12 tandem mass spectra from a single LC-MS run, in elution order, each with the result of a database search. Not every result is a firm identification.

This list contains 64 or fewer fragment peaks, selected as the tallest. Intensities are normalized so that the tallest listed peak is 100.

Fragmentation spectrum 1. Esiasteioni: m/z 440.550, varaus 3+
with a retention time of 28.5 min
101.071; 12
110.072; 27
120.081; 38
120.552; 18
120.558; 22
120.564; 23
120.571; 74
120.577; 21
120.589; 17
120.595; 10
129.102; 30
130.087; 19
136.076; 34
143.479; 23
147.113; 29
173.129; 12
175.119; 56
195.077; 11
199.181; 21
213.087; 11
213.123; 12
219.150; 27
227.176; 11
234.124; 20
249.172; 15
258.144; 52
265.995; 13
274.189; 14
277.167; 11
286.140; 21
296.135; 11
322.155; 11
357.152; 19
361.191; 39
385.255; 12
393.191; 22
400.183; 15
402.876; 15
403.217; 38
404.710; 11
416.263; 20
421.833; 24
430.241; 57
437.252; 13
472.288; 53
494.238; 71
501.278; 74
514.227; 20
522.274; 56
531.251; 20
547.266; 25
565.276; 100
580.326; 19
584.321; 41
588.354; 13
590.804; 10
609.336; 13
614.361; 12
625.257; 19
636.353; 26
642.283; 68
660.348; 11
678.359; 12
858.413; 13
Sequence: [Carbamidomethyl]-DLNNQLATAM[Oxidation]R
Chance of being right: 0.55
Next best: D[Carbamidomethyl]LNNQLATAM[Oxidation]R [0.20]
Annotated peaks for the first candidate: y1 175.119 | y2 322.155 | y3 393.191 | y4 494.238 | y5 565.276 | y6 678.359 | b2 286.140 | b3 400.183 | b4 514.227 | b5 642.283 | y4-CH4SO 430.241 | y5-CH4SO 501.278 | y5-H2O 547.266 | y6-CH4SO 614.361 | y6-H2O 660.348 | b5-NH3 625.257 | a2 258.144 | internal NNQ 357.152 | Q immonium 101.071

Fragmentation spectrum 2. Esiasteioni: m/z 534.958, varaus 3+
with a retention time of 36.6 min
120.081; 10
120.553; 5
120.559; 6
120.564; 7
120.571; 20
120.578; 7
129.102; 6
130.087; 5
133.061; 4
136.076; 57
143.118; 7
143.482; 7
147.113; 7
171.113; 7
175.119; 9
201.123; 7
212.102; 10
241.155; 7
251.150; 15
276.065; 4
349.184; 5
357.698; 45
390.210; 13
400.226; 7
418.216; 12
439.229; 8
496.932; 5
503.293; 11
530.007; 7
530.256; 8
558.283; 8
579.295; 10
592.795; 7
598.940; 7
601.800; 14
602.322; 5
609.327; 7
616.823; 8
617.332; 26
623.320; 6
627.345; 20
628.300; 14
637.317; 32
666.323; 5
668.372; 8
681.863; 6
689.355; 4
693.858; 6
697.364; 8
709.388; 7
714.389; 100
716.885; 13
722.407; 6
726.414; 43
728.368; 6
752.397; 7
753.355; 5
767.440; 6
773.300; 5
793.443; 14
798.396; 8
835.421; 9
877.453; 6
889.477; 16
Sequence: VK[Carbamidomethyl]NLDVYPNISQR
Chance of being right: 0.50
Next best: VKNLD[Carbamidomethyl]VYPNISQR [0.20]
Annotated peaks for the first candidate: y1 175.119 | y3 390.210 | y4 503.293 | y5 617.332 | y6 714.389 | y6++ 357.698 | y7 877.453 | y7++ 439.229 | y12++ 752.397 | b5 627.345 | b6 726.414 | b7 889.477 | y6-NH3 697.364 | y6-NH3++ 349.184 | b6-NH3 709.388 | internal IS 201.123 | internal PN 212.102 | Y immonium 136.076

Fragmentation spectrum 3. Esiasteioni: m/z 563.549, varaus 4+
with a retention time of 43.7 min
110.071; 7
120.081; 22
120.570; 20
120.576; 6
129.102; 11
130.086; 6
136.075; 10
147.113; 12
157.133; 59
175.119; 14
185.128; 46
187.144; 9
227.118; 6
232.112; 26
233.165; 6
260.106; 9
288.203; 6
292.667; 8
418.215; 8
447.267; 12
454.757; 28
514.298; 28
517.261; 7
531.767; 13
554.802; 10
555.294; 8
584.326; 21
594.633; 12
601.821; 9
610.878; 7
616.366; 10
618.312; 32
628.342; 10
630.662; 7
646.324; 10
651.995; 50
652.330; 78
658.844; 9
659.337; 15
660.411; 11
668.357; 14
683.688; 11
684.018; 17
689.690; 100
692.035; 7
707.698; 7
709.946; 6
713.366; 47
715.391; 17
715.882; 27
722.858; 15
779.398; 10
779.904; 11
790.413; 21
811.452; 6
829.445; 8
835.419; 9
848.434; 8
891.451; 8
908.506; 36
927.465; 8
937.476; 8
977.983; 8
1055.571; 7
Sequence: LALTASHINQM[Oxidation]FPNIHSK[Carbamidomethyl]R
Chance of being right: 0.70
Annotated peaks: y1 175.119 | y3 447.267 | y4 584.326 | y4++ 292.667 | y6 811.452 | y7 908.506 | y7++ 454.757 | y8 1055.571 | y11++ 722.858 | y12++ 779.398 | y14++ 891.451 | y14+++ 594.633 | y15+++ 618.312 | y16+++ 651.995 | y17+++ 689.690 | y18+++ 713.366 | b2 185.128 | b17-H2O++ 937.476 | a2 157.133 | H immonium 110.071 | F immonium 120.081 | y16+++ isotope 652.330 | y12++ isotope 779.904

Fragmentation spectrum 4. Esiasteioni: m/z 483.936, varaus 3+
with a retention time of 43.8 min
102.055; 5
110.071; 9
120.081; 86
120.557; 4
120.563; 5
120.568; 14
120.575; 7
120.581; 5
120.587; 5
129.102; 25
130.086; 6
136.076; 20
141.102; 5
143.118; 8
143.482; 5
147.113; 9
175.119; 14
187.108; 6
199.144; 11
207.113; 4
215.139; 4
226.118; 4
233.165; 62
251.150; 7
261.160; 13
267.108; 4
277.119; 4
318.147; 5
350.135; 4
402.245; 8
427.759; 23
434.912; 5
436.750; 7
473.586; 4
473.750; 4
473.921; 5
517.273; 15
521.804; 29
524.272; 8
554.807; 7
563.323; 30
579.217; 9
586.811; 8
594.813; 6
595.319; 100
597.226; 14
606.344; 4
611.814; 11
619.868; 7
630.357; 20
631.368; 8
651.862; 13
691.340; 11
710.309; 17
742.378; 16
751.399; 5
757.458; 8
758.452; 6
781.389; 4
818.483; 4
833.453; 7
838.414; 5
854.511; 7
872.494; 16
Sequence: FIM[Oxidation]GINKLDNIR
Chance of being right: 0.99
Modifications: oxidation on M3; Cleavages seen: 9 of 11
Annotated peaks: y1 175.119 | y3 402.245 | y4 517.273 | y5 630.357 | y6 758.452 | y7 872.494 | y7++ 436.750 | y9++ 521.804 | y10++ 595.319 | y11++ 651.862 | y11+++ 434.912 | b2 261.160 | y10-CH4SO++ 563.323 | y10-NH3++ 586.811 | y11-CH4SO++ 619.868 | a2 233.165 | internal IM[Oxidation]G 318.147 | F immonium 120.081

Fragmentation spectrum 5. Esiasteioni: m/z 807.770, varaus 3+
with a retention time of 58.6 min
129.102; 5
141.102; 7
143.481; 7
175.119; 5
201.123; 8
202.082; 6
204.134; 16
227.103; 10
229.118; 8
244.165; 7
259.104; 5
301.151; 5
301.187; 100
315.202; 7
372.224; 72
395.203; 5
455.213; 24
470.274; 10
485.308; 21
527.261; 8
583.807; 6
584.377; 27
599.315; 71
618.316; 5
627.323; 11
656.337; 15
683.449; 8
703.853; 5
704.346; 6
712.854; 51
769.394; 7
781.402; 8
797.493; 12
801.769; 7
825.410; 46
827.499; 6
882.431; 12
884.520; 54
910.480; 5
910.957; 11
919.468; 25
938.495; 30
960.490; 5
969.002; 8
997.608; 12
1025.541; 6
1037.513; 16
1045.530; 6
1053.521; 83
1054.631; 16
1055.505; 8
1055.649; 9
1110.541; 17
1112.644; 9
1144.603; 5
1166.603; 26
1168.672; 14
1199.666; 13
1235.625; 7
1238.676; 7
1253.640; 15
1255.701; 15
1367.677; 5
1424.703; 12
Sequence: unassigned

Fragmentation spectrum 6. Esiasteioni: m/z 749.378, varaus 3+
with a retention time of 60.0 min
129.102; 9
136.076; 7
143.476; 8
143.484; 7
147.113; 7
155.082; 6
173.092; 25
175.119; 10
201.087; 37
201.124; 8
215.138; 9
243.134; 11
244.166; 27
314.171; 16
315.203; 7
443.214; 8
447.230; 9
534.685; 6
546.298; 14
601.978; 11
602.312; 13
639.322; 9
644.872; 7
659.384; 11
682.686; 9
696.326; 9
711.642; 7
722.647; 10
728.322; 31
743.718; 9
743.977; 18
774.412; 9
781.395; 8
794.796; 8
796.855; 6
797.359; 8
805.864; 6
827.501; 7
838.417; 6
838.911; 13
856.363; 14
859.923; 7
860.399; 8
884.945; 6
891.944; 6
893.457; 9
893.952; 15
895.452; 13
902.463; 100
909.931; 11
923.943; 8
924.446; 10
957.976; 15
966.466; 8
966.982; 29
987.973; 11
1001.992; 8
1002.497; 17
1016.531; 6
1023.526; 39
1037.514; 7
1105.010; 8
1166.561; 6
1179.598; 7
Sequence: AEIEPEIDLSNGLSNVVIAPK and a calcium ion in place of two protons (+37.947 Da), position not fixed by the fragments
Chance of being right: 0.40
Annotated peaks: y1 147.113 | y2 244.166 | y3 315.203 | y8 827.501 | y17++ 902.463 | y18++ 966.982 | y19++ 1023.526 | y19+++ 682.686 | b2 201.087 | b3 314.171 | b4 443.214 | y1-H2O 129.102 | y17-H2O++ 893.457 | y17-NH3++ 893.952 | y18-H2O++ 957.976 | a2 173.092 | internal LS 201.124 | internal EI-CO 215.138 | internal EI 243.134

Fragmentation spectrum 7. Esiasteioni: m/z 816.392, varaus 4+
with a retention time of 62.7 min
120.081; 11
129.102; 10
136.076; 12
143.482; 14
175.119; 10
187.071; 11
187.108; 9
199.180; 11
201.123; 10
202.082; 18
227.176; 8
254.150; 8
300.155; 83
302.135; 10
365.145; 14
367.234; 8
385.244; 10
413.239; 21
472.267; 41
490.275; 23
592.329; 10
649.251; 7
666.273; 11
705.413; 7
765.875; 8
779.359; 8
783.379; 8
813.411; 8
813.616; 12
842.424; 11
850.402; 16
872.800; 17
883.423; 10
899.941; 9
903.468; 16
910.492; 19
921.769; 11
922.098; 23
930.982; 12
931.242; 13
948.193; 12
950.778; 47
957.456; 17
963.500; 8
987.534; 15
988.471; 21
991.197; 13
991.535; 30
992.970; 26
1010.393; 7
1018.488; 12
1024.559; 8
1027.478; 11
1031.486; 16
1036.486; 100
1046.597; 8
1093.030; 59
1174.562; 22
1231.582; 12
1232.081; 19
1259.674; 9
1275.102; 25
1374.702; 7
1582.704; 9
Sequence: ADLLSDVSNYISADDTAHDLKDANIDW[Oxidation]LR
Chance of being right: 0.75
Annotated peaks: y1 175.119 | y3 490.275 | y7 903.468 | y8 1018.488 | y10 1259.674 | y11 1374.702 | y14++ 842.424 | y15++ 899.941 | y16++ 957.456 | y17++ 992.970 | y18++ 1036.486 | y19++ 1093.030 | y20++ 1174.562 | y20+++ 783.379 | y21++ 1231.582 | y22++ 1275.102 | y22+++ 850.402 | y23+++ 883.423 | y24+++ 921.769 | y25+++ 950.778 | y26+++ 988.471 | b2 187.071 | b3 300.155 | b4 413.239 | y3-H2O 472.267 | y18-H2O++ 1027.478 | a4 385.244 | internal VS 187.108 | internal LL-CO 199.180 | internal LS 201.123 | internal SN 202.082 | internal LL 227.176 | internal SDV 302.135 | internal SNY 365.145 | Y immonium 136.076 | y24+++ isotope 922.098 | y21++ isotope 1232.081

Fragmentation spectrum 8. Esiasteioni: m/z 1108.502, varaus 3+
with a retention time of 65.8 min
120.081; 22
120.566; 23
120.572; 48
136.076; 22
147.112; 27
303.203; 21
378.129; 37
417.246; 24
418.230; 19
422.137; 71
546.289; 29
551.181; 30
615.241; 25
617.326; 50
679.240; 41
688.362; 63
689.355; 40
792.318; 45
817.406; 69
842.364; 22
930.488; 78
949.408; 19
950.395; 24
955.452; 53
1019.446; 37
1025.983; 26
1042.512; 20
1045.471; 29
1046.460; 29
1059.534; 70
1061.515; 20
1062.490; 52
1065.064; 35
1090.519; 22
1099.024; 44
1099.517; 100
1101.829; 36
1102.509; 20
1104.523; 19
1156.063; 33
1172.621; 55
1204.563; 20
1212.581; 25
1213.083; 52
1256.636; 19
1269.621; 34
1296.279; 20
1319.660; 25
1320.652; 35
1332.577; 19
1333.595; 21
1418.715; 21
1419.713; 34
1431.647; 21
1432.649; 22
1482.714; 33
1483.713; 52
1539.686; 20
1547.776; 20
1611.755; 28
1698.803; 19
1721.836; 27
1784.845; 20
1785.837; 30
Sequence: no reliable match

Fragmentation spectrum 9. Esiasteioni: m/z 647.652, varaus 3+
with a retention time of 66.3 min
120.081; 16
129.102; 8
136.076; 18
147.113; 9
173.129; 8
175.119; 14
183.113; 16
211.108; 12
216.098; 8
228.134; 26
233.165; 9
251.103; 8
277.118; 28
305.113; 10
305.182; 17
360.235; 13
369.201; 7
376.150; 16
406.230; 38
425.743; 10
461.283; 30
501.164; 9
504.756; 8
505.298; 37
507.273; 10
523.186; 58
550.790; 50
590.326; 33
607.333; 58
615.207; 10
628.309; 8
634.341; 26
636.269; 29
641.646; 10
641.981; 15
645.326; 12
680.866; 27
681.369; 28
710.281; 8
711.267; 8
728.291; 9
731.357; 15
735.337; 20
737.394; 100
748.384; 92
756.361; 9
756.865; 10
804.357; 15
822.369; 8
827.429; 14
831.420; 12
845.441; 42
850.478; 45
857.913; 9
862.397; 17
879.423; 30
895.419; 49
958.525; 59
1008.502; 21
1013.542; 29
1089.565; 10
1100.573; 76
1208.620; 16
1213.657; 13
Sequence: INTTC[Trioxidation]FISYIFETGKR
Chance of being right: 0.90
Modifications: trioxidation on C5; Cleavages seen: 12 of 15
Annotated peaks: y1 175.119 | y3 360.235 | y4 461.283 | y5 590.326 | y6 737.394 | y6++ 369.201 | y7 850.478 | y7++ 425.743 | y8 1013.542 | y8++ 507.273 | y9 1100.573 | y9++ 550.790 | y10 1213.657 | y10++ 607.333 | y11++ 680.866 | y12++ 756.361 | b2 228.134 | b6 728.291 | b2-NH3 211.108 | b6-H2O 710.281 | b6-NH3 711.267 | prec-H2O+++ 641.646 | prec-NH3+++ 641.981 | internal NT 216.098 | internal SY 251.103 | internal FE 277.118 | internal TTC[Trioxidation]F 501.164 | F immonium 120.081 | Y immonium 136.076 | y11++ isotope 681.369 | y12++ isotope 756.865

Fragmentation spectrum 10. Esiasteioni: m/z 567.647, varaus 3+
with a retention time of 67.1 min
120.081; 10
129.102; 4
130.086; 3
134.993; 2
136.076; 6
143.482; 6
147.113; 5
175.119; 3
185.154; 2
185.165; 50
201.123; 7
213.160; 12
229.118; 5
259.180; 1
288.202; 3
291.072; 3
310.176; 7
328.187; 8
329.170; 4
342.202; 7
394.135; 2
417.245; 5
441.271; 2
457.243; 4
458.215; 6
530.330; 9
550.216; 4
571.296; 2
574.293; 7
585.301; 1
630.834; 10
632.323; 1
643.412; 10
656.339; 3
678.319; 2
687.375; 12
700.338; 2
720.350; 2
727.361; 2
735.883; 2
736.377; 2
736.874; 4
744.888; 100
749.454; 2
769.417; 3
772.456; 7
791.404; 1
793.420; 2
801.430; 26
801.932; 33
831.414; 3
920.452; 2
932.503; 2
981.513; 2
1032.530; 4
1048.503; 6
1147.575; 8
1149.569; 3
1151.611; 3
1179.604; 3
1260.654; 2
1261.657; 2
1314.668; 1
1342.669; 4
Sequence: VIDLIVQELAQFYK + a sodium ion in place of a proton (+21.982 Da) (site open)
Chance of being right: 0.90
Annotated peaks: y1 147.113 | y2 310.176 | y3 457.243 | y4 585.301 | y5 656.339 | y6 769.417 | y7 920.452 | y8 1048.503 | y9 1147.575 | y9++ 574.293 | y10 1260.654 | y10++ 630.834 | y11++ 687.375 | y12++ 744.888 | y13++ 801.430 | b2 213.160 | b3 328.187 | b4 441.271 | b8 932.503 | y1-H2O 129.102 | y1-NH3 130.086 | y12-H2O++ 735.883 | y12-NH3++ 736.377 | a2 185.165 | internal ID-CO 201.123 | internal ID 229.118 | internal IDL 342.202 | F immonium 120.081 | Y immonium 136.076 | y12-NH3++ isotope 736.874 | y13++ isotope 801.932 | y10 isotope 1261.657

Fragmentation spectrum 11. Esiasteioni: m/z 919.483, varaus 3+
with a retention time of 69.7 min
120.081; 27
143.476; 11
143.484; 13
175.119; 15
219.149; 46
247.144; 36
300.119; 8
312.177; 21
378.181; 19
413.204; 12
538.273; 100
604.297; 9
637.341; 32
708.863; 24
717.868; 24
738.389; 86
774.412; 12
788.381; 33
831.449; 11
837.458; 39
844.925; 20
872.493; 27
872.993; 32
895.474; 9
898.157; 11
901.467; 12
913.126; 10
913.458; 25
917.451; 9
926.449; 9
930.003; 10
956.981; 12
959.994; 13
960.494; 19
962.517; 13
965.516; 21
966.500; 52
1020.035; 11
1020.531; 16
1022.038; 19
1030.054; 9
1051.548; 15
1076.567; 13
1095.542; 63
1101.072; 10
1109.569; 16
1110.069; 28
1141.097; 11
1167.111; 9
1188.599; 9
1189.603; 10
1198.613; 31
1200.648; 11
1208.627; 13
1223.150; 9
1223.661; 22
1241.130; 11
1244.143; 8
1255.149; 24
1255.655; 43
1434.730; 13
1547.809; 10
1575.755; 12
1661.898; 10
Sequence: VFLDEIDVRLSM[Oxidation]IIEEVTVPEHR with an M+1 precursor
Chance of being right: 0.99
Modifications: oxidation on M12; Cleavages seen: 16 of 22
Annotated peaks: y1 175.119 | y2 312.177 | y4 538.273 | y5 637.341 | y6 738.389 | y7 837.458 | y8 966.500 | y9 1095.542 | y10 1208.627 | y16++ 962.517 | y17++ 1020.035 | y18++ 1076.567 | y19++ 1141.097 | y20++ 1198.613 | y21++ 1255.149 | b2 247.144 | b5 604.297 | b12 1434.730 | b12++ 717.868 | b13 1547.809 | b13++ 774.412 | b15++ 895.474 | b16++ 959.994 | y20-H2O++ 1189.603 | y21-CH4SO++ 1223.150 | b12-H2O++ 708.863 | b18-NH3++ 1051.548 | b19-NH3++ 1101.072 | a2 219.149 | F immonium 120.081 | b16++ isotope 960.494 | y17++ isotope 1020.531 | y21-CH4SO++ isotope 1223.661 | y21++ isotope 1255.655

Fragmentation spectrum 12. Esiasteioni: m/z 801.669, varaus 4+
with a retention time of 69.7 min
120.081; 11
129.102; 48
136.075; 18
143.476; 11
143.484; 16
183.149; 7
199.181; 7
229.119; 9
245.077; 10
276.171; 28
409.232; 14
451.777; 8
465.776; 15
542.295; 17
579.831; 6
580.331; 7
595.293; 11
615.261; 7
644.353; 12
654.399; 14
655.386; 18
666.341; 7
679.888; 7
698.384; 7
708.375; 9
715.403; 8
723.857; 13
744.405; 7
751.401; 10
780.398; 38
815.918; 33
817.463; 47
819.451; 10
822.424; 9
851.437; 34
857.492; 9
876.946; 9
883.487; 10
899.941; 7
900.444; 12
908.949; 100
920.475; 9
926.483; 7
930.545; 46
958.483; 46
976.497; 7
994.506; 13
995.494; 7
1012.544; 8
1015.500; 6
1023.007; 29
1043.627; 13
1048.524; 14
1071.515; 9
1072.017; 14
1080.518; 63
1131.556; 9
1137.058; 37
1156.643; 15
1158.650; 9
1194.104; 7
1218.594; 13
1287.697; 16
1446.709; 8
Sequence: FKPAPLYILDEVDAALDLSHTANIGMM[Oxidation]IK with an M+1 precursor
Chance of being right: 0.60
Next best: FKPAPLYILDEVDAALDLSHTANIGM[Oxidation]MIK with an M+1 precursor [0.35]
Annotated peaks for the first candidate: y5 595.293 | y6 708.375 | y7 822.424 | y9 994.506 | y10 1131.556 | y11 1218.594 | y12++ 666.341 | y13 1446.709 | y13++ 723.857 | y14++ 780.398 | y15++ 815.918 | y16++ 851.437 | y17++ 908.949 | y18++ 958.483 | y19++ 1023.007 | y20++ 1080.518 | y21++ 1137.058 | y25+++ 920.475 | y27+++ 976.497 | b2 276.171 | b6 654.399 | b7 817.463 | b7++ 409.232 | b8 930.545 | b8++ 465.776 | b9 1043.627 | b10 1158.650 | b10++ 579.831 | b11 1287.697 | b11++ 644.353 | b13++ 751.401 | y1-H2O 129.102 | y17-CH4SO++ 876.946 | y17-H2O++ 899.941 | y17-NH3++ 900.444 | y18-CH4SO++ 926.483 | y20-CH4SO++ 1048.524 | y20-H2O++ 1071.515 | internal LD 229.119 | internal DE 245.077 | internal PAPLY 542.295 | internal PLYILD 715.403 | F immonium 120.081 | Y immonium 136.075 | b10++ isotope 580.331 | y20-H2O++ isotope 1072.017

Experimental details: Biological source: Caenorhabditis elegans. The study asks how the C. elegans dosage compensation condensin IDC is recruited to the X chromosomes and identifies SDC-3 as an adaptor binding the DPY-27 elbow. Purified recombinant condensin IDC subcomplexes and SDC-3 fragments were cross-linked with BS3 and analysed by cross-linking mass spectrometry to support cryo-EM structural modelling. The sample: treatment: BS3 cross-linking; dose: 0.5 mM BS3; extract: in-gel trypsin digest of cross-linked bands. For digestion, trypsin was used. Which instrument? Orbitrap Ascend.